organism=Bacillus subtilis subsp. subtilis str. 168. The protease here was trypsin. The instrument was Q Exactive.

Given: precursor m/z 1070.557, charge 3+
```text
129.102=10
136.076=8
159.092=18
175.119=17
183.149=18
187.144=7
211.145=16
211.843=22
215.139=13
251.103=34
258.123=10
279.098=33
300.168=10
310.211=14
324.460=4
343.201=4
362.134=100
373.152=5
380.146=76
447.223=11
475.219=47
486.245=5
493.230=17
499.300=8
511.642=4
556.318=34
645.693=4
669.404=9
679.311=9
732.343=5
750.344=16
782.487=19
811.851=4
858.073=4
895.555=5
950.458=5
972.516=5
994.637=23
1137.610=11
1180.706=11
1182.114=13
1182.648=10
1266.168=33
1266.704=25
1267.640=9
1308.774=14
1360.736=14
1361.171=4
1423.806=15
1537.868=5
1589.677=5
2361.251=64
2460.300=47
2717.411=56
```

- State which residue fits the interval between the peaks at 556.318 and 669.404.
  They sit 113.086 apart, and that matches leucine or isoleucine (L/I) (residue mass 113.084).

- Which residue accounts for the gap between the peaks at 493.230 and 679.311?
  Observed 186.081, residue mass 186.079, matched to tryptophan (W).

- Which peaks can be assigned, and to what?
  175.119 → y1 +R
499.300 → y4 +PQV
556.318 → y5 +G
669.404 → y6 +L
782.487 → y7 +L
895.555 → y8 +L
994.637 → y9 +V
1180.706 → y11 +AD
1308.774 → y12 +K
1423.806 → y13 +D
1137.610 → y21++
2361.251 → y22 +S
2460.300 → y23 +V
1266.168 → y24++ +A
2717.411 → y25 +W
279.098 → b2 +DY
380.146 → b3 +T
493.230 → b4 +I
679.311 → b5 +W
750.344 → b6 +A
362.134 → b3-H2O
475.219 → b4-H2O
732.343 → b6-H2O
251.103 → a2
187.144 → internal TI-CO
215.139 → internal TI
258.123 → internal WA
300.168 → internal IW
136.076 → immonium Y
159.092 → immonium W

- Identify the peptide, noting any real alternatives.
  DYTIWAVSGDSVQNHIDKADVLLLGPQVR
Conf.: 0.99

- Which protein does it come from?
  Lichenan-specific phosphotransferase enzyme IIB component (licB, P46318), residues 30 to 58.